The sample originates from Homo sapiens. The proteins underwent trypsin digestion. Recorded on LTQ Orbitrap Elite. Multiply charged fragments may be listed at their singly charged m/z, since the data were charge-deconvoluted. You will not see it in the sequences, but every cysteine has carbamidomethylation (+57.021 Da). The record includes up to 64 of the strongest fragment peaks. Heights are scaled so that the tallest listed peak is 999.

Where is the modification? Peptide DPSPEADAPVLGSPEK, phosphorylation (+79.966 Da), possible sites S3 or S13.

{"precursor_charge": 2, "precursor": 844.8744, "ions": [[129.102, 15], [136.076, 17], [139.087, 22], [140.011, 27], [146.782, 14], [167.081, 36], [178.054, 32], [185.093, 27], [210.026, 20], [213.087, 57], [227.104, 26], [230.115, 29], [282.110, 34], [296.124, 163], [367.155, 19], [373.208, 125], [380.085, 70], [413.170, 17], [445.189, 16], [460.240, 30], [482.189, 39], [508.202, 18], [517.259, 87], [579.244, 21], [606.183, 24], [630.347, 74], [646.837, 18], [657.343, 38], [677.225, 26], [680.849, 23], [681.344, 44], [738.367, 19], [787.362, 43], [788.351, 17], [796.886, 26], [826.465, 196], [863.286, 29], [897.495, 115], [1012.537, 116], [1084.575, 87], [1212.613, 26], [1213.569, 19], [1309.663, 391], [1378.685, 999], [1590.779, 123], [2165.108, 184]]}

y8 at 826.465, y10 at 1012.537 and y13 at 1309.663: consistent with S3, not with S13. The site of modification is S3; the peptide is DPS[Phospho]PEADAPVLGSPEK.

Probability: 0.99
Peak identities:
- 1378.685: y14-H3PO4
- 1309.663: y13
- 826.465: y8
- 373.208: y3
- 1012.537: y10
- 897.495: y9
- 517.259: y5
- 630.347: y6
- 380.085: b3
- 213.087: b2
- 787.362: y15²⁺
- 282.110: b3-H3PO4
- 460.240: y4
- 863.286: b8
- 185.093: a2
- 677.225: b6
- 1212.613: y12
- 227.104: int(PE)
- 606.183: b5
- 579.244: b6-H3PO4
- 738.367: y15-H3PO4²⁺
- 508.202: b5-H3PO4
- 413.170: int(PEAD)
- 129.102: y1-H2O